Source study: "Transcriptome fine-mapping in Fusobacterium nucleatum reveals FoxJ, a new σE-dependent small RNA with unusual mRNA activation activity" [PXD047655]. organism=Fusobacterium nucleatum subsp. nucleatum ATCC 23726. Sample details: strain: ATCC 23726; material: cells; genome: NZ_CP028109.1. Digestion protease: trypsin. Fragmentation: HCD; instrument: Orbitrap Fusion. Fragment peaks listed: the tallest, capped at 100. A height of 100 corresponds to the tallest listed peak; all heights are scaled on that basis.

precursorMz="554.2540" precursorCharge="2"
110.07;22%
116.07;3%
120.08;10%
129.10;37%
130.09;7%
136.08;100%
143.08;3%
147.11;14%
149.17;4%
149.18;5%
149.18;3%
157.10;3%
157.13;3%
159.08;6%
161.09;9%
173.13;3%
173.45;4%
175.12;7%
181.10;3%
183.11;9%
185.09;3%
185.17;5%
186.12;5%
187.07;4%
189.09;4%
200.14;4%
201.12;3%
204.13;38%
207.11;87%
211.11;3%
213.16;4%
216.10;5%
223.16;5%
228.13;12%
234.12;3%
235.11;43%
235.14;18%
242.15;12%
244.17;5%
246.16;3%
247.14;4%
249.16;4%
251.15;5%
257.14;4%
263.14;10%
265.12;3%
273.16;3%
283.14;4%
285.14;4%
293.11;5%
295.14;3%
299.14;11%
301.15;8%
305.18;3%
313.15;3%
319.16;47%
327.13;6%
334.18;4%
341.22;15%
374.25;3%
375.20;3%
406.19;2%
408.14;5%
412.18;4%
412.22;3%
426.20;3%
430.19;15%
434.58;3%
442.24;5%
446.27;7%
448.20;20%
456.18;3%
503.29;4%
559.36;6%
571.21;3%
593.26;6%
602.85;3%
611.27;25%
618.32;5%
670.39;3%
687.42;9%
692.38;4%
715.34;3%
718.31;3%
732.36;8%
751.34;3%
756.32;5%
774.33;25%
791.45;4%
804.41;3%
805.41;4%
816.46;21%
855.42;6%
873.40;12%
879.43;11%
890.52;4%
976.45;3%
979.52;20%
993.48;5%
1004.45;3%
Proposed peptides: {"AYVYYEN[+0.9840]GK": "almost certain"}
Mods: deamidation on N7; Elemental formula: C52H70N10O17; Monoisotopic mass: 1106.4920 Da; Mass error: +1.3 ppm; Intensity explained: 59%; Backbone bonds with an ion: 7 of 8; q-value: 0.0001; Taxon: Fusobacterium nucleatum; Precursor neutral mass: 1106.493 Da; Order not fixed by the main ion series: A1-Y2
Marked peaks:
y(1)-H2O	129.10
y(1)-NH3	130.09
Y immonium	136.08
y(1)	147.11
y(2)-H2O	186.12
y(2)	204.13
a(2)	207.11
b(2)	235.11
int YV-CO	235.14
int YV	263.14
int YE-CO	265.12
int YE	293.11
int YY-CO	299.14
y(3)-H2O	301.15
y(3)	319.16
int YY	327.13
b(3)	334.18
int YEN[+0.9840]	408.14
int YVY	426.20
y(4)-H2O	430.19
y(4)	448.20
int YYE	456.18
int YYEN[+0.9840]	571.21
y(5)-H2O	593.26
y(5)	611.27
y(6)-H2O	756.32
y(6)	774.33
y(7)	873.40